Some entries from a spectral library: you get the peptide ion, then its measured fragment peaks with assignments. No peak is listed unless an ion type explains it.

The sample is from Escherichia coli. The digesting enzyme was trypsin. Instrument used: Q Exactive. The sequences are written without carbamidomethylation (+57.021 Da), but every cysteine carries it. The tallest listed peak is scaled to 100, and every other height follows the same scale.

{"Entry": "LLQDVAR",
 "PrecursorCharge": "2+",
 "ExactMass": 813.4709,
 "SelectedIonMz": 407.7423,
 "peaks": {"72.081": [8, "imm(V)"], "84.045": [5, "imm(Q-NH3)"], "86.097": [100, "imm(L/I)"], "101.071": [9, "imm(Q)"], "158.093": [2, "y1-NH3"], "175.119": [13, "y1"], "199.180": [28, "a2"], "227.174": [4, "b2"], "246.156": [3, "y2"], "345.225": [7, "y3"], "460.250": [7, "y4"], "571.283": [3, "y5-NH3"], "588.310": [17, "y5"], "701.393": [3, "y6"]}}
Confidence: almost certain, 99%